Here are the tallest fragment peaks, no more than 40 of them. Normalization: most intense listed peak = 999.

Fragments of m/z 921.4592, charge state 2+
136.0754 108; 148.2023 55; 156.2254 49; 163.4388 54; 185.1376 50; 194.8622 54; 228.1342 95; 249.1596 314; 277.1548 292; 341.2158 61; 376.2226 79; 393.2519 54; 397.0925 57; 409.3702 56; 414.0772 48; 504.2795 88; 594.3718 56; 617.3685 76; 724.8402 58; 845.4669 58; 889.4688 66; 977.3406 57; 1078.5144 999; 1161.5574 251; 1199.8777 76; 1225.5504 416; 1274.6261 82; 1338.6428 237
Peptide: LYVQIM[Oxidation]PLEDANTYR
Match confidence: 0.90
Alternative assignments: none close
Mods: oxidation on M6; Elemental formula: C82H128N20O26S; Monoisotopic mass: 1840.9029 Da; Mass error: +0.5 ppm; Bonds covered: 5 of 14; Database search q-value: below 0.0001; Protein's organism: Bacillus subtilis; Precursor neutral mass: 1840.904 Da; Stretches of unproven order: L1-Y2, P7-R15
Explained peaks:
1078.5144 y9
1225.5504 y10
1338.6428 y11
277.1548 b2
376.2226 b3
504.2795 b4
617.3685 b5
1161.5574 y10-CH4SO
724.8402 y12-H2O^2
249.1596 a2
228.1342 internal VQ
341.2158 internal VQI
136.0754 Imm-Y

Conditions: Organisms in this study: Escherichia coli and Bacillus subtilis subsp. subtilis 6051-HGW. Digested with trypsin. The spectra come from Q Exactive Plus, and fragmentation was by HCD.